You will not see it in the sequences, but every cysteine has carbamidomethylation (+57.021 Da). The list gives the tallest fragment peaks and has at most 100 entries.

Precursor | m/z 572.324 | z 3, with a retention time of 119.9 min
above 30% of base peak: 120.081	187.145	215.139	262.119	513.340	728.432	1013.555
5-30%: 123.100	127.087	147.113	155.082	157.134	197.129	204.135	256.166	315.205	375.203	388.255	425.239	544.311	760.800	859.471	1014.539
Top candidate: TIFNLLGPMTNPGLVK
Match probability: 0.90
PTMs: none
Theoretical neutral mass: 1713.9488 Da
Bond coverage: 6 of 15
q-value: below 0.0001
Protein: Anthranilate phosphoribosyltransferase (trpD, A1B3Y5)
Residues: 176-191
Precursor neutral mass: 1713.950 Da
Explained peaks: 147.113 [y1], 513.340 [y5], 728.432 [y7], 859.471 [y8], 1013.555 [y10], 215.139 [b2], 197.129 [b2-H2O], 187.145 [a2], 127.087 [int. GP-CO], 155.082 [int. GP], 262.119 [int. FN], 375.203 [int. IFN], 120.081 [imm. F]

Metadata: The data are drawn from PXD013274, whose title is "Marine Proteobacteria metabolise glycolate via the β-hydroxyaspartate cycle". The material is from Paracoccus denitrificans PD1222. The protease used was trypsin. Measurements were performed with Q Exactive as the instrument.